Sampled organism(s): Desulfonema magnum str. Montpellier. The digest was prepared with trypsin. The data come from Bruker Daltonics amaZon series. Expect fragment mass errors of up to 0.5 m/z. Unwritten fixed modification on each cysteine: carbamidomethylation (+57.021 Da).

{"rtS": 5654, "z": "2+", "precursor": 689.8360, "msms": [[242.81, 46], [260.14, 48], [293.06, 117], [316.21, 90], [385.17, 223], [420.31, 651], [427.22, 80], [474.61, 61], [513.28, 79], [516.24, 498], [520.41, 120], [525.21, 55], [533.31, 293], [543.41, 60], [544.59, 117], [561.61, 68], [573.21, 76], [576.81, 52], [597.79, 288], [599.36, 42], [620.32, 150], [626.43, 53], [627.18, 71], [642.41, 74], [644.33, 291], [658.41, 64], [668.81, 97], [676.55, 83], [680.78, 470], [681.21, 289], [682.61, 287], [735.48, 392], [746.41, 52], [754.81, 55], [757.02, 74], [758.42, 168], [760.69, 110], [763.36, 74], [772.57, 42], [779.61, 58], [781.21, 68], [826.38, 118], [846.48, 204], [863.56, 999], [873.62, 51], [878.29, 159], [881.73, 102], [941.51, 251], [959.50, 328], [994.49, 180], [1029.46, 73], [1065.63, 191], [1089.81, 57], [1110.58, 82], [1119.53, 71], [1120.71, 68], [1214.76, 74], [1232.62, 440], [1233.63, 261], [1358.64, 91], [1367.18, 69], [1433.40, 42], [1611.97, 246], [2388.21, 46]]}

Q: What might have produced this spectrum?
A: ALEAMGADSICIK (99%)

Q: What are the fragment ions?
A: 260.14 is y2, 385.17 is b4, 420.31 is y3, 516.24 is b5, 533.31 is y4, 573.21 is b6, 597.79 is y11^2+, 620.32 is y5, 626.43 is b7-H2O, 644.33 is b7, 680.78 is precursor-H2O^2+, 735.48 is y6, 846.48 is b9 or y8-NH3, 863.56 is y8, 941.51 is b10-H2O, 959.50 is b10, 994.49 is y9, 1065.63 is y10, 1119.53 is b11, 1214.76 is b12-H2O, 1232.62 is b12, 1233.63 is b12 iso1

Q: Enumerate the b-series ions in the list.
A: b4, b5, b6, b7, b10, b11 and b12.

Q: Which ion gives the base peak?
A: The peak at m/z 863.56 is the ion y8, which here means the last 8 residues (GADSICIK), charge 1+.